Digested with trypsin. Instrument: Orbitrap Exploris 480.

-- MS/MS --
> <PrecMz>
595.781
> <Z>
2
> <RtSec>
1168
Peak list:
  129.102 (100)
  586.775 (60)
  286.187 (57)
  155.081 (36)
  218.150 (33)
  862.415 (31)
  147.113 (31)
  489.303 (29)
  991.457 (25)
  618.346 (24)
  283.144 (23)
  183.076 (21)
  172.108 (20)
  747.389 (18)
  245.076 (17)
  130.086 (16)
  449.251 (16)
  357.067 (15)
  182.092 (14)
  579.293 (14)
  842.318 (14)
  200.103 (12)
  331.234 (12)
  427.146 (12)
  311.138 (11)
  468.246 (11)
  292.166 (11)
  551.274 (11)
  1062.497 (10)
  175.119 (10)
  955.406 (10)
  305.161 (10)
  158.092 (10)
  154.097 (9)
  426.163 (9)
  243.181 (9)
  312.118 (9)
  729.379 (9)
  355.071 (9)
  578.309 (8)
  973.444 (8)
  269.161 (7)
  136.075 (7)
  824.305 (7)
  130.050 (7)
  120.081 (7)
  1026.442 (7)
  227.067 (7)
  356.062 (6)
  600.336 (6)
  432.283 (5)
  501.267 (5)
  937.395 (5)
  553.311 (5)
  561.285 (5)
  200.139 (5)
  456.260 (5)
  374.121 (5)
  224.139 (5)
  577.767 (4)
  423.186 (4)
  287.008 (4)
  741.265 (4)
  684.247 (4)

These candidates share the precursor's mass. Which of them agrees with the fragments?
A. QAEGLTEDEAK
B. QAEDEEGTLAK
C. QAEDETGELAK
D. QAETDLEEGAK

(B)
Matched b and y fragment ions: 6 for A, 11 for B, 9 for C and 6 for D.

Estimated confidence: 99%
Peak assignments:
129.102,y1-H2O
130.086,y1-NH3
147.113,y1
172.108,a2
182.092,b2-H2O
183.076,b2-NH3
200.103,b2
200.139,y2-H2O
218.150,y2
227.067,internal ED-H2O
245.076,internal ED
311.138,b3-H2O
312.118,b3-NH3
331.234,y3
374.121,internal EDE
426.163,b4-H2O
427.146,b4-NH3
432.283,y4
489.303,y5
586.775,precursor-H2O²⁺
600.336,y6-H2O
618.346,y6
684.247,b6-H2O
729.379,y7-H2O
741.265,b7-H2O
747.389,y7
842.318,b8-H2O
862.415,y8
955.406,b9-H2O
973.444,y9-H2O
991.457,y9
1026.442,b10-H2O
1062.497,y10